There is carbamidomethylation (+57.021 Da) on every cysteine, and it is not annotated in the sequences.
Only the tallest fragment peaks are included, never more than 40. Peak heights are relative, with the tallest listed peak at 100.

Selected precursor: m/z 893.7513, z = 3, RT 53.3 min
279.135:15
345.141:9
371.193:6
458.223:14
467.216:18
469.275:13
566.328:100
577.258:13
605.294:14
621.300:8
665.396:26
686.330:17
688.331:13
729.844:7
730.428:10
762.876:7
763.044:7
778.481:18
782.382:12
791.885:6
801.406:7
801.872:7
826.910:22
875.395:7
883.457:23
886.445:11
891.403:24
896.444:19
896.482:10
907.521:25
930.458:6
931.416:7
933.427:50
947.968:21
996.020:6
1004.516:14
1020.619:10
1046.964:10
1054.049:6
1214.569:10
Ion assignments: [(345.141, "b4"), (371.193, "internal-DAAL"), (458.223, "b5"), (467.216, "y9++"), (577.258, "y5"), (605.294, "b6"), (686.330, "y13++"), (688.331, "b7-H2O"), (729.844, "y14++"), (801.872, "y16++"), (930.458, "b9-H2O"), (933.427, "y9")]
First choice: SDAALFTLEEGSSPVQNPSTAAEDSR (prob. 0.90)
Formula: C111H175N31O46; Monoisotopic mass: 2678.2307 Da; Precursor mass error: +0.5 ppm; Neutral mass: 2678.232 Da; Order not shown by the fragments: S1-A4, T7-E10, G11-S12, P14-N17, P18-A21, A22-R26

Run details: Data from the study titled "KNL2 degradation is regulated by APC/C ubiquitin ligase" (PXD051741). The sample material stems from Arabidopsis thaliana. Recorded for this sample: extract: IgG bead affinity purification, in-gel tryptic digest. Proteolysis was carried out with trypsin. Acquisition was done on maXis.